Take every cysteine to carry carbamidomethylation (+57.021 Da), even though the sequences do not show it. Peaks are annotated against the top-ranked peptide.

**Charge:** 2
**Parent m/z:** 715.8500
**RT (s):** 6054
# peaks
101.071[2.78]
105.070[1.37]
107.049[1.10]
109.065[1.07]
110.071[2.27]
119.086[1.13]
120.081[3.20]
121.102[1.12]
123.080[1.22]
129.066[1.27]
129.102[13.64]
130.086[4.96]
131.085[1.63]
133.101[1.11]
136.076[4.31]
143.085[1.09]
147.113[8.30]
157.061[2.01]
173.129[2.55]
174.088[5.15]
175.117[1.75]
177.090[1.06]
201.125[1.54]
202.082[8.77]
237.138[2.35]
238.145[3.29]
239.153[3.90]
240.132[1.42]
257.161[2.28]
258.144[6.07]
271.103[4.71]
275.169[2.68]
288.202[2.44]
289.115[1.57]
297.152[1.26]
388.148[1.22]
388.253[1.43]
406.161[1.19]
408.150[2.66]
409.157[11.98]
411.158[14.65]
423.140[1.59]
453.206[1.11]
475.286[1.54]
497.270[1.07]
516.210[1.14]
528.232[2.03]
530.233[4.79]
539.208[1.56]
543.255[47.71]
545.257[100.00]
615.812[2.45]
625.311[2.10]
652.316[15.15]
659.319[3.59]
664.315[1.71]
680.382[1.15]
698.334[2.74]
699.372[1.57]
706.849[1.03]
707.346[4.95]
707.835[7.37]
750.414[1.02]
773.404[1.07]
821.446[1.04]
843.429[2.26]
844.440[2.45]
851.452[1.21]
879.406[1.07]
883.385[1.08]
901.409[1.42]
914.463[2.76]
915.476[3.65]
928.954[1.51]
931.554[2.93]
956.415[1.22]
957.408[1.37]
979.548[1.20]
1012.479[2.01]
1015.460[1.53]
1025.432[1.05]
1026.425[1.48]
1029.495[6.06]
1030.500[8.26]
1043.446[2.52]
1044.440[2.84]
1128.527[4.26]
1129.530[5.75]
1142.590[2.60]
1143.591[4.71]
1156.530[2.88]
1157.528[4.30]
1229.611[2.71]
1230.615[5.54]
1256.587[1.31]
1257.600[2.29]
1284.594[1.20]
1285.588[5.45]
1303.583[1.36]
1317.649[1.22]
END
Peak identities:
| m/z | ion |
|---|---|
| 147.113 | y1 |
| 275.169 | y2 |
| 388.253 | y3 |
| 475.286 | y4 |
| 750.414 | y6 |
| 821.446 | y7 |
| 1029.495 | y9 |
| 1142.590 | y10 |
| 1229.611 | y11 |
| 202.082 | b2 |
| 289.115 | b3 |
| 539.208 | b5 |
| 956.415 | b9 |
| 1043.446 | b10 |
| 1156.530 | b11 |
| 1284.594 | b12 |
| 129.102 | y1-H2O |
| 130.086 | y1-NH3 |
| 257.161 | y2-H2O |
| 258.144 | y2-NH3 |
| 1012.479 | y9-NH3 |
| 271.103 | b3-H2O |
| 1025.432 | b10-H2O |
| 1026.425 | b10-NH3 |
| 174.088 | a2 |
| 1128.527 | a11 |
| 1256.587 | a12 |
| 706.849 | precursor-H2O++ |
| 707.346 | precursor-NH3++ |
| 101.071 | imm(Q) |
| 120.081 | imm(F) |
| 1044.440 | b10 iso1 |
| 1129.530 | a11 iso1 |
Interpretation: NSSIDAAFQSLQK + a sodium ion in place of a proton (+21.982 Da) (site open) [90%]
Neutral mass: 1429.685 Da

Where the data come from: Organism: Saccharomyces cerevisiae. Recorded for this sample: material: mitochondria. Proteolysis: trypsin. MS/MS acquired on Orbitrap Exploris 480.